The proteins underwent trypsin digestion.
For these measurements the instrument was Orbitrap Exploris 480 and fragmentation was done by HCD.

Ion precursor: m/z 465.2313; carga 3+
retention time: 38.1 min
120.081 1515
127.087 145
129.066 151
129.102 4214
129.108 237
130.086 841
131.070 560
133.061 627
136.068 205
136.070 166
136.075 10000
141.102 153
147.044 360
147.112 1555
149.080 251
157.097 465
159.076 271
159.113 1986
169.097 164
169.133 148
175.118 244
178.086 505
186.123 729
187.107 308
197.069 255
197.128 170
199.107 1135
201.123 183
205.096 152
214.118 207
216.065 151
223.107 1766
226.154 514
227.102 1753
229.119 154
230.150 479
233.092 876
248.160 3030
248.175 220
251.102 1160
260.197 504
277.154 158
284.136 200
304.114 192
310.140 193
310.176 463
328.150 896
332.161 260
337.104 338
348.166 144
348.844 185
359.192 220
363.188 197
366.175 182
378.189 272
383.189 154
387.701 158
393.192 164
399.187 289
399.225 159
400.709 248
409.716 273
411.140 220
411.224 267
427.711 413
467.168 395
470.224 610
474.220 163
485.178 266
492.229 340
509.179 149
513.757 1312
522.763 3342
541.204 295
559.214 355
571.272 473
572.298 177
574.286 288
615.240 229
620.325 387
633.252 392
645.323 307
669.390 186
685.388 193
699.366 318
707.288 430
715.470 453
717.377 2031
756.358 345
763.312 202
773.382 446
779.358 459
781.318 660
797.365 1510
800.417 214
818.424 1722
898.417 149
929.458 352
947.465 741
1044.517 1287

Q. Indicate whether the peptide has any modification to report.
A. The answer is no.

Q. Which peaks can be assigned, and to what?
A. y1 +K = 147.112, y2 +T = 248.160, y3 +D = 363.188, y4 +E = 492.229, y5 +K = 620.325, y6 +P = 717.377, y6^2 = 359.192, y7 +T = 818.424, y7^2 = 409.716, y8 +E = 947.465, y9 +P = 1044.517, y9^2 = 522.763, y9^3 = 348.844, y10^2 +V = 572.298, b2 +YS = 251.102, y1-H2O = 129.102, y1-NH3 = 130.086, y2-H2O = 230.150, y4-H2O = 474.220, y6-H2O = 699.366, y7-H2O = 800.417, y7-H2O^2 = 400.709, y8-H2O = 929.458, y9-H2O^2 = 513.757, b2-H2O = 233.092, b3-H2O = 332.161, b7-H2O = 756.358, a2 = 223.107, int(SV-CO) = 159.113, int(SV-H2O) = 169.097, int(VP-CO) = 169.133, int(SV) = 187.107, int(VP) = 197.128, int(TP) = 199.107, int(PK) = 226.154, int(PE) = 227.102, int(PET-H2O) = 310.140, int(PET) = 328.150, int(PKED) = 470.224, int(PKEDT) = 571.272, imm Y = 136.075

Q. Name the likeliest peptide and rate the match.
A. {"YSVPETPKEDTK": 0.99}
Probable co-eluting peptide: GVQAYTYK (2+), giving b2 = 157.097, y2 = 310.176, y3 = 411.224, y4 = 574.286, y5 = 645.323, y6 = 773.382